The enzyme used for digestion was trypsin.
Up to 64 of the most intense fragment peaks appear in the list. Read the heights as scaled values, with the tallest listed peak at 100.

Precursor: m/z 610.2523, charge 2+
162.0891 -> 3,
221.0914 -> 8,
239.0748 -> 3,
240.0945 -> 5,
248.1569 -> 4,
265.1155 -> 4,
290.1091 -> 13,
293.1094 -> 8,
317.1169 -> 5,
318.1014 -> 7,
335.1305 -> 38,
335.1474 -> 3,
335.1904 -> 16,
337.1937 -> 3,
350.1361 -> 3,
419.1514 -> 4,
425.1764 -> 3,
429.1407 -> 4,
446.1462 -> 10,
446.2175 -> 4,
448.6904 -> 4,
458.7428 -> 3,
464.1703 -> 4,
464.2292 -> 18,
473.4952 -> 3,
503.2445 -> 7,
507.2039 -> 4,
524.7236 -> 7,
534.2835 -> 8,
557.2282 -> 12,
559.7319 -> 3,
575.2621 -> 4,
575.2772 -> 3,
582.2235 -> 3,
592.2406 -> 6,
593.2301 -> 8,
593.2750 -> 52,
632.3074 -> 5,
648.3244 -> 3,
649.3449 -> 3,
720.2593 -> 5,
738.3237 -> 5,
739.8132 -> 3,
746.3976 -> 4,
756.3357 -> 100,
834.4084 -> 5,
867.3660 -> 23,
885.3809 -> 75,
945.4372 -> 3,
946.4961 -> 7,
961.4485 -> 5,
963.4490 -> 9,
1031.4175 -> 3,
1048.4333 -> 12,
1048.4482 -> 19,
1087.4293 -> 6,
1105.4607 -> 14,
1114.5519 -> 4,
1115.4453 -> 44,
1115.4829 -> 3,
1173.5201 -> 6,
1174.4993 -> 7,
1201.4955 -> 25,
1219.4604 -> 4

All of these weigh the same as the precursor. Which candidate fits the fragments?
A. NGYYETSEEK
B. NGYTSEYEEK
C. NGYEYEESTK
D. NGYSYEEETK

C; NGYEYEESTK.

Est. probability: 0.99
Matched peaks: y2 +TK at 248.1569 | y3 +S at 335.1904 | y4 +E at 464.2292 | y5 +E at 593.2750 | y6 +Y at 756.3357 | y7 +E at 885.3809 | y8 +Y at 1048.4482 | y8++ at 524.7236 | y9 +G at 1105.4607 | b3 +NGY at 335.1305 | b4 +E at 464.1703 | y4-H2O at 446.2175 | y5-H2O at 575.2621 | y6-H2O at 738.3237 | y7-H2O at 867.3660 | y8-NH3 at 1031.4175 | y9-H2O at 1087.4293 | b3-H2O at 317.1169 | b3-NH3 at 318.1014 | int(GY) at 221.0914 | int(YE-CO) at 265.1155 | int(YE) at 293.1094